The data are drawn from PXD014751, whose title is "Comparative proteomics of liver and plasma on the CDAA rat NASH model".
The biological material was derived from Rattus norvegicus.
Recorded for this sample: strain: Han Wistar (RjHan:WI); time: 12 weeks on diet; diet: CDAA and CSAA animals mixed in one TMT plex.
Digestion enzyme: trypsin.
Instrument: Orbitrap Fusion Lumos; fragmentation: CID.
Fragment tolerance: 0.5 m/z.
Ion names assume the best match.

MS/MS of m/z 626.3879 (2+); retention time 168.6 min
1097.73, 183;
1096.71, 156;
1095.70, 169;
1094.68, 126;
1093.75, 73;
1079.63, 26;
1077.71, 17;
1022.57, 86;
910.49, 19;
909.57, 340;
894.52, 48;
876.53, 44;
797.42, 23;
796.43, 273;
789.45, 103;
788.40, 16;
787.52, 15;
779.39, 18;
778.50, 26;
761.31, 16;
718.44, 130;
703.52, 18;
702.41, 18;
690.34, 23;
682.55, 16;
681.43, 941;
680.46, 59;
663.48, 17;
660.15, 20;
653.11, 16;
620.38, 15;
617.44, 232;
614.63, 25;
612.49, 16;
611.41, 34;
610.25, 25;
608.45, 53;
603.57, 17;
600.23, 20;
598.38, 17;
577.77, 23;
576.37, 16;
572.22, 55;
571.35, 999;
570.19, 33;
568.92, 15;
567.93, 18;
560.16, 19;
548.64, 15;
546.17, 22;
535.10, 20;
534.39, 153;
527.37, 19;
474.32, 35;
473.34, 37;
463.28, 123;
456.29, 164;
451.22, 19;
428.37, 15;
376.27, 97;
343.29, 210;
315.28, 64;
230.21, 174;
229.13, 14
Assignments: y1 = 376.27, y2 = 463.28, y3 = 534.39, y4 = 681.43, y5 = 796.43, y6 = 909.57, b1 = 343.29, b2 = 456.29, b3 = 571.35, b4 = 718.44, b5 = 789.45, b6 = 876.53, y5-H2O = 778.50, a1 = 315.28, a4 = 690.34, prec-H2O++ = 617.44, b3 M+1 = 572.22, y4 M+1 = 682.55, y5 M+1 = 797.42, y6 M+1 = 910.49
Shortlist: {"[TMT6plex]-LLDFASK[TMT6plex]": "high"}
Theoretical neutral mass: 1250.7640 Da | Mass error: -2.2 ppm | Intensity explained: 69% | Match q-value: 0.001 | From protein: Long-chain-fatty-acid--CoA ligase 1 (Acsl1, P18163) | Species: Rattus norvegicus